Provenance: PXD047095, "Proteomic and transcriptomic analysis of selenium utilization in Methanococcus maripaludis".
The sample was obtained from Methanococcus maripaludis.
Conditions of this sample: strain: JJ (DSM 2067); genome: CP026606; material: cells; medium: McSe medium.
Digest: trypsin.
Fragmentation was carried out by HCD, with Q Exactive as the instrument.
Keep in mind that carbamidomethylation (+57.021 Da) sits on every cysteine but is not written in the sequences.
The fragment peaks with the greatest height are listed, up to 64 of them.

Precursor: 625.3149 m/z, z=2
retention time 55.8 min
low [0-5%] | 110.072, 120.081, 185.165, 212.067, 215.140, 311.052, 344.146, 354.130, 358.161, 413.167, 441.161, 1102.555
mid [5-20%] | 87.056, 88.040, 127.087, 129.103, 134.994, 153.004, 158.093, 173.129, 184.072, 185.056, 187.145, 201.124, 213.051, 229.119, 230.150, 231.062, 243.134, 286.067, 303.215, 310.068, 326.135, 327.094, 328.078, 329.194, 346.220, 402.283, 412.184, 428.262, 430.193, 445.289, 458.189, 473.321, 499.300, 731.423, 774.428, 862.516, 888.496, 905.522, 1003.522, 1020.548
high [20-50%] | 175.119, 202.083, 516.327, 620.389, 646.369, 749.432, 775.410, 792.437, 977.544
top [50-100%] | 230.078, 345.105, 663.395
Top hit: NDDLEFAVK[Carbamyl]R [90%]
Modifications: carbamylation on K9; Chemical formula: C53H84N16O19; Intensity explained: 71%; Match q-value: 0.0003; Measured neutral mass: 1248.615 Da; Order not shown by the fragments: N1-D2
Peak annotations: [(87.056, "a1"), (88.040, "Imm-D"), (120.081, "Imm-F"), (158.093, "y1-17"), (175.119, "y1"), (201.124, "internal DL-28"), (202.083, "a2"), (212.067, "b2-18"), (213.051, "b2-17"), (215.140, "internal LE-28"), (229.119, "internal DL"), (230.078, "b2"), (231.062, "internal DD"), (243.134, "internal LE"), (327.094, "b3-18"), (328.078, "b3-17"), (329.194, "y2-17"), (344.146, "internal DDL"), (345.105, "b3"), (346.220, "y2"), (358.161, "internal DLE"), (428.262, "y3-17"), (430.193, "a4"), (441.161, "b4-17"), (445.289, "y3"), (458.189, "b4"), (499.300, "y4-17"), (516.327, "y4"), (646.369, "y5-17"), (663.395, "y5"), (774.428, "y6-18"), (775.410, "y6-17"), (792.437, "y6"), (888.496, "y7-17"), (905.522, "y7"), (1003.522, "y8-17"), (1020.548, "y8")]